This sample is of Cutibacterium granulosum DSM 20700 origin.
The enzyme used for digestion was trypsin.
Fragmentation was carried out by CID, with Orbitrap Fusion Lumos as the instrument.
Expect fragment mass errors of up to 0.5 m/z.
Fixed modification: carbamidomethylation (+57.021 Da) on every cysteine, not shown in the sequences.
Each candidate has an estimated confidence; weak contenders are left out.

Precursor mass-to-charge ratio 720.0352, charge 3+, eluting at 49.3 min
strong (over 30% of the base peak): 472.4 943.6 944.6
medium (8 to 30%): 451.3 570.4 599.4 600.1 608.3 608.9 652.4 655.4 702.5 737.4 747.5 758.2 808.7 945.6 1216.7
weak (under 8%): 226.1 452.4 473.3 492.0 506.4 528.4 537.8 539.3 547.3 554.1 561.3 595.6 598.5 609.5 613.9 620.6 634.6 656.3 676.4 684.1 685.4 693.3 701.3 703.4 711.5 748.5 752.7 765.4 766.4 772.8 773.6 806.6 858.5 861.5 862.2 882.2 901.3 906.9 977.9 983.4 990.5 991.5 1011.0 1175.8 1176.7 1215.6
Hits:
- GFPKPQPACTMPVAEGMIVK	confident, 99%
Modifications: only the fixed ones
Chemical formula: C96H156N24O26S3
Mass error: +2.5 ppm
Intensity explained: 47%
Bond coverage: 7 of 19
Protein: NADH-quinone oxidoreductase subunit G (H641_05908, U1GHT9)
Position in protein: 73-92
Observed mass: 2157.084 Da
Annotation:
* 547.3 = y(5)
* 676.4 = y(6)
* 747.5 = y(7)
* 943.6 = y(9)
* 537.8 = y(10)(2+)
* 652.4 = y(18)(3+)
* 655.4 = b(6)
* 1215.6 = b(11)
* 608.3 = b(11)(2+)
* 599.4 = b(11)-H2O(2+)
* 472.4 = y(9)(2+) or y(4)-H2O
* 656.3 = b(6)+i
* 748.5 = y(7)+i
* 944.6 = y(9)+i